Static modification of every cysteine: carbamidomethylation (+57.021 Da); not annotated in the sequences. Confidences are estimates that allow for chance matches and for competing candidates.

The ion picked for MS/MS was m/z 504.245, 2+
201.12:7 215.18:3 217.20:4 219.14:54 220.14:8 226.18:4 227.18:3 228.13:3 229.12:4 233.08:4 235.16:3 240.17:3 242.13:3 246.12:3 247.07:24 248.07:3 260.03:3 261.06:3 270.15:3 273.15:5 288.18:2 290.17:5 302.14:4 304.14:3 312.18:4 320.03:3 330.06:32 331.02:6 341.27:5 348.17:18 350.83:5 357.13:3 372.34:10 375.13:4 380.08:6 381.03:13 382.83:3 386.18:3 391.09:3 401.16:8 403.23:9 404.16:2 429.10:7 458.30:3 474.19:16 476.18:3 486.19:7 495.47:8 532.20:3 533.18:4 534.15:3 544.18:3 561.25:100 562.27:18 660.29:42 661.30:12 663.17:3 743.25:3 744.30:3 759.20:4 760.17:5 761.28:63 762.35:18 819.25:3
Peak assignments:
219.14	a2
247.07	b2
290.17	y2
320.03	a3
330.06	b3-H2O
348.17	b3
372.34	y7-H2O^2+
381.03	y7^2+
386.18	y3-NH3
403.23	y3
404.16	y3 iso1
429.10	b4-H2O
474.19	y4
561.25	y5
562.27	y5 iso1
660.29	y6
661.30	y6 iso1
761.28	y7
762.35	y7 iso1
Candidates: {"DMTVSAIDR": "99%"}
Mods: none; Elemental formula: C40H70N12O16S; Intensity explained: 72%; Source protein: Alkaline phosphatase 4 (phoA, P19406); Taxon: Bacillus subtilis; Precursor neutral mass: 1006.475 Da; Stretches of unproven order: D1-M2, D8-R9

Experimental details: In terms of species, the sample is from Bacillus subtilis subsp. subtilis NCIB 3610 = ATCC 6051 = DSM 10. Sample details: strain: NCIB 3610; material: pellicle biofilm cells; time: 32 h. Digestion protease: trypsin. Ion dissociation was performed by HCD. Fragments were measured at unit resolution, so match them within 0.5 m/z.